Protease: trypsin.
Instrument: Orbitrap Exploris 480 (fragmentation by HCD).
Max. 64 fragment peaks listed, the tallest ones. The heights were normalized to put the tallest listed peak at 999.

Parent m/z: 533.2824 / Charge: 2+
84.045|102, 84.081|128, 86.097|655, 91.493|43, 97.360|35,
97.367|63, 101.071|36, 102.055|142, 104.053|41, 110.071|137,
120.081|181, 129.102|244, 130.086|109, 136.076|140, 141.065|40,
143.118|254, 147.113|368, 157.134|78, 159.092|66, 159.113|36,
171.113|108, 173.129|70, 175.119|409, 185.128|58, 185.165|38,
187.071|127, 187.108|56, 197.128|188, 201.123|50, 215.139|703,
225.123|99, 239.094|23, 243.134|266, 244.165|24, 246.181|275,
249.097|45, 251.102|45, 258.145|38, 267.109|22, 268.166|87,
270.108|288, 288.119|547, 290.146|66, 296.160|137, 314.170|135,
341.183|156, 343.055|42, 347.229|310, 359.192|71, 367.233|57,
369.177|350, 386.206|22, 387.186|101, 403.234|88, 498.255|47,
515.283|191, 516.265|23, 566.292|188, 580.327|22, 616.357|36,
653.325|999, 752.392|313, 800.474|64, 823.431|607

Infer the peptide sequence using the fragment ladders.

The precursor's neutral mass is 1064.550 Da, given m/z 533.2824 and charge 2+.

y ladder as read from the C-terminus, with water plus a proton (19.018) as the base:
y1 175.119: +156.101 = R
y2 290.146: +115.027 = D
y3 403.234: +113.088 = L/I
y4 566.292: +163.058 = Y
y5 653.325: +87.033 = S
y6 752.392: +99.067 = V
y7 823.431: +71.039 = A
Spacing between the final y ion and MH+: 242.13 = maybe E + L/I, or K + N; order not shown

In the b series, reading runs from the N-terminus and begins at a proton (1.007):
b2 243.134: +242.127 = maybe E + L/I, or K + N; order not shown
b3 314.170: +71.036 = A

Putting the steps together: [gap 242.127]AVSYLDR. This is not a full sequence. Read L as L or I.

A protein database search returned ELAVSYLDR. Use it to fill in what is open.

- EL: calculated 242.127, observed 242.127
The peptide's calculated mass is 1064.550 Da.

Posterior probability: 99%
Peak labels:
imm(E-H2O): 84.045
imm(L/I): 86.097
a1: 102.055
imm(Y): 136.076
AV-CO internal: 143.118
LA-CO internal: 157.134
VS-CO internal: 159.113
AV internal: 171.113
y1: 175.119
LA internal: 185.128
VS internal: 187.108
a2: 215.139
b2-H2O: 225.123
b2: 243.134
SY internal: 251.102
AVS internal: 258.145
y2: 290.146
b3-H2O: 296.160
b3: 314.170
y3-NH3: 386.206
y3: 403.234
y4: 566.292
y5: 653.325
y6: 752.392
y7: 823.431